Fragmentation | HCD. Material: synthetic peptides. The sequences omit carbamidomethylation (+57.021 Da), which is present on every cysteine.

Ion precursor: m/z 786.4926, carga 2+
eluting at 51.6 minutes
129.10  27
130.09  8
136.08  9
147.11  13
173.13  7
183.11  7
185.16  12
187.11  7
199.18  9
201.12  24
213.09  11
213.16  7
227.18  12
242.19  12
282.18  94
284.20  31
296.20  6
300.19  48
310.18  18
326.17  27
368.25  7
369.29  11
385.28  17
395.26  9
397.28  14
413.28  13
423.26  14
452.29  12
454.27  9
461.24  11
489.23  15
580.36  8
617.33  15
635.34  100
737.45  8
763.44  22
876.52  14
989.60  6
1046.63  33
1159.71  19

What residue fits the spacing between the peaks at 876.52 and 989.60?
The spacing comes out at 113.08. That corresponds to leucine or isoleucine (L/I), residue mass 113.08.

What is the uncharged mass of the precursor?
1570.971 Da [(m/z − 1.00728) × 2].

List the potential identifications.
LSVILGLLKPDLYK
Conf.: 99%
Alternative assignments: -

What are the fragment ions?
{"129.10": "y1-18", "130.09": "y1-17", "136.08": "imm. Y", "147.11": "y1", "173.13": "a2", "183.11": "b2-18", "185.16": "internal VI-28", "187.11": "internal SV", "199.18": "internal IL-28", "201.12": "b2", "213.09": "internal PD", "213.16": "internal VI", "227.18": "internal IL", "242.19": "internal LK", "282.18": "b3-18", "284.20": "internal ILG", "300.19": "b3", "310.18": "y2", "326.17": "internal PDL", "385.28": "a4", "395.26": "b4-18", "397.28": "internal ILGL", "413.28": "b4", "423.26": "y3", "454.27": "internal LKPD", "489.23": "internal PDLY", "580.36": "y10^2+", "617.33": "y5-18", "635.34": "y5", "763.44": "y6", "876.52": "y7", "989.60": "y8", "1046.63": "y9", "1159.71": "y10"}

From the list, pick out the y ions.
y1, y2, y3, y5, y6, y7, y8, y9 and y10.

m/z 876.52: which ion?
m/z 876.52 = y7; the last 7 residues (LKPDLYK), charge 1+.